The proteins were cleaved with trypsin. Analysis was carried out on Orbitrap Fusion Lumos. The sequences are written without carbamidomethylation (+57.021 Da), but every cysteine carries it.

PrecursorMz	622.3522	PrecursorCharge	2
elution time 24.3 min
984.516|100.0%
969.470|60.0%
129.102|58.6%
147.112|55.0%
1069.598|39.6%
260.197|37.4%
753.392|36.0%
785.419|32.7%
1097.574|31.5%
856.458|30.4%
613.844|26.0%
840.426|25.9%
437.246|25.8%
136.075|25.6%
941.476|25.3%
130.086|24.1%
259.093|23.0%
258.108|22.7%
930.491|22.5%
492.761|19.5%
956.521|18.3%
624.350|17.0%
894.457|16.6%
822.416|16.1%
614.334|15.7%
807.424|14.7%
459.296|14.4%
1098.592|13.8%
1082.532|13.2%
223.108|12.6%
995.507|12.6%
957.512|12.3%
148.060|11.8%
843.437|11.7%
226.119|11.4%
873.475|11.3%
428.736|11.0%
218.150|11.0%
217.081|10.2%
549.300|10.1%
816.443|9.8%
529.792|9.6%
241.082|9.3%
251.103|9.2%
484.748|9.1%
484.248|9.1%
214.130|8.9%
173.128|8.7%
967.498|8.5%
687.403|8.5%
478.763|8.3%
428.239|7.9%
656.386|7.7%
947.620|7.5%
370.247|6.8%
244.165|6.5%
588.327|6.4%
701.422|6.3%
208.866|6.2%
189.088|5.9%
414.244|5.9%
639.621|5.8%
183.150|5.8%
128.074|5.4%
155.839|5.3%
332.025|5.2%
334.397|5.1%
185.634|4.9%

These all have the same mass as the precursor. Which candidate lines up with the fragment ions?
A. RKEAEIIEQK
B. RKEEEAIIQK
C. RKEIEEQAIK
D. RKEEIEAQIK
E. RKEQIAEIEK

Candidate D.

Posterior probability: 0.99
Ions assigned: 147.112 = y1, 260.197 = y2, 459.296 = y4, 588.327 = y5, 701.422 = y6, 414.244 = b3, 785.419 = b6, 856.458 = b7, 428.736 = b7^2, 984.516 = b8, 492.761 = b8^2, 1097.574 = b9, 549.300 = b9^2, 129.102 = y1-H2O, 130.086 = y1-NH3, 370.247 = y3-H2O, 941.476 = y8-H2O, 1069.598 = y9-H2O, 967.498 = b8-NH3, 484.248 = b8-NH3^2, 956.521 = a8, 613.844 = precursor-NH3^2, 241.082 = EE-H2O internal, 259.093 = EE internal, 484.748 = b8-NH3^2+i